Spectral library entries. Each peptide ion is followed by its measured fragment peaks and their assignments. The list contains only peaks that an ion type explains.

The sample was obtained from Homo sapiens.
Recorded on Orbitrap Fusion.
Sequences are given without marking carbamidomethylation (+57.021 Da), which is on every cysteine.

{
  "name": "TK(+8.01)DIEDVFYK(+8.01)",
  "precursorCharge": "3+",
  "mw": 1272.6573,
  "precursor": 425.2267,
  "MZ": [120.081, 137.116, 318.191, 136.075, 465.262, 155.127, 353.192, 238.164, 466.273, 335.181, 564.328, 679.352, 300.179, 247.144, 219.150],
  "ab": [100, 98, 93, 85, 77, 74, 41, 32, 26, 23, 17, 14, 13, 13, 12],
  "ion": ["immonium F", "y1-H2O", "y2", "immonium Y", "y3", "y1", "b3", "b2", "b4", "b3-H2O", "y4", "y5", "y2-H2O", "internal-VF", "internal-VF-CO"]
}
Estimated probability: 99%

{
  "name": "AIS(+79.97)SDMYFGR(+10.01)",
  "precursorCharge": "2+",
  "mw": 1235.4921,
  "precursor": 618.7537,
  "MZ": [157.134, 120.081, 954.415, 242.151, 389.221, 185.129, 683.329, 254.151, 798.353, 885.390, 569.766, 534.754, 534.246, 1052.389, 477.710, 136.075, 368.122],
  "ab": [100, 46, 43, 42, 35, 24, 24, 23, 22, 19, 12, 11, 10, 10, 10, 8, 8],
  "ion": ["a2", "immonium F", "b9-H3PO4", "y2", "y3", "b2", "y5", "b3-H3PO4", "y6", "y7", "p-H3PO4^2", "y9-H3PO4^2 13C", "y9-H3PO4^2", "b9", "y8-H3PO4^2", "immonium Y", "internal-IS(+79.97)S"]
}
Estimated probability: 98%

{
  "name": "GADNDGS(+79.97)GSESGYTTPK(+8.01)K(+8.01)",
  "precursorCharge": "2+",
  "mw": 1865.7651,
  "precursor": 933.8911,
  "MZ": [388.290, 884.906, 1296.648, 234.169, 897.506, 489.340, 590.384, 230.077, 137.117, 244.094, 1170.618, 763.362, 648.824, 1026.554, 473.162, 810.465, 821.368, 1411.648, 820.875, 456.138, 1113.583, 155.127, 345.102, 136.075],
  "ab": [100, 54, 45, 38, 34, 29, 29, 20, 19, 19, 19, 17, 17, 17, 16, 16, 15, 14, 12, 12, 12, 11, 10, 5],
  "ion": ["y3", "p-H3PO4^2", "y13-H3PO4", "internal-PK(+8.01)", "y8", "y4", "y5", "internal-DN", "y1-H2O", "b3", "y11", "y15-H3PO4^2", "y13-H3PO4^2", "y9", "b5", "y7", "y16-H3PO4^2 13C", "y14-H3PO4", "y16-H3PO4^2", "b5-NH3", "y10", "y1", "internal-DND", "immonium Y"]
}
Estimated probability: 98%